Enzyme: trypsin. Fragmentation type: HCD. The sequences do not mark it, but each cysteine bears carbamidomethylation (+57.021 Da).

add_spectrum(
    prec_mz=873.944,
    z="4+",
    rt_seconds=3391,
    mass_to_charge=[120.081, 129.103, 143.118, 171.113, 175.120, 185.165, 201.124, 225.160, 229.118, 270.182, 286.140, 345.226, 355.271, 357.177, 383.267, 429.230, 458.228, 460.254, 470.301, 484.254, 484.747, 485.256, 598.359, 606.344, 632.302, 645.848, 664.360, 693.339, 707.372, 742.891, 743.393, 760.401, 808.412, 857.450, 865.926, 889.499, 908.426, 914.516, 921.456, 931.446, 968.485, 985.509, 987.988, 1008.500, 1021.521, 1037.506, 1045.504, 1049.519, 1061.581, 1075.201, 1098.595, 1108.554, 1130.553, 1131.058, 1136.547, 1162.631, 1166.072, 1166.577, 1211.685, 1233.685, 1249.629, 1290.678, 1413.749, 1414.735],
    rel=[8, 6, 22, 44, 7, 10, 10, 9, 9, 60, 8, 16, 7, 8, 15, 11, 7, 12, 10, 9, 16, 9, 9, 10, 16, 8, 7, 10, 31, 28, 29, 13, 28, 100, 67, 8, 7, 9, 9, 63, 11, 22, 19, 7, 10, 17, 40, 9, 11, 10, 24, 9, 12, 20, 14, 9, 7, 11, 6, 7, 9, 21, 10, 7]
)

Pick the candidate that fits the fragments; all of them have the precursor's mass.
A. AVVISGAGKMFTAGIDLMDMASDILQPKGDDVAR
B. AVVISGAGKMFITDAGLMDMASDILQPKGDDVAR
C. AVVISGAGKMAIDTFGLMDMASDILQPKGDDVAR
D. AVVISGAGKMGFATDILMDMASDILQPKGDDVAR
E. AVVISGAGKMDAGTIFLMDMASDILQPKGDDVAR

The answer is A. Series b and y, matched ions: 33 for A, 28 for B, 27 for C, 29 for D and 27 for E.

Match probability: 99%
Interpreted peaks:
immonium F: 120.081
a2: 143.118
b2: 171.113
y1: 175.120
int(IS): 201.124
int(ID): 229.118
b3: 270.182
int(GID): 286.140
y3: 345.226
a4: 355.271
int(AGID): 357.177
b4: 383.267
y8 2+: 429.230
y4: 460.254
b5: 470.301
y9-H2O 2+: 484.254
y9-NH3 2+: 484.747
b7: 598.359
y11 2+: 606.344
y6: 632.302
b14 2+: 645.848
y13 2+: 707.372
y14 2+: 742.891
y14 2+ isotope: 743.393
y7: 760.401
y15 2+: 808.412
y8: 857.450
y16 2+: 865.926
b10: 914.516
y17 2+: 931.446
y9-NH3: 968.485
y9: 985.509
y18 2+: 987.988
y29 3+: 1008.500
y30 3+: 1037.506
y19 2+: 1045.504
b11: 1061.581
y31 3+: 1075.201
y10: 1098.595
y21 2+: 1130.553
y21 2+ isotope: 1131.058
b12: 1162.631
y22 2+: 1166.072
y22 2+ isotope: 1166.577
y11: 1211.685
y13: 1413.749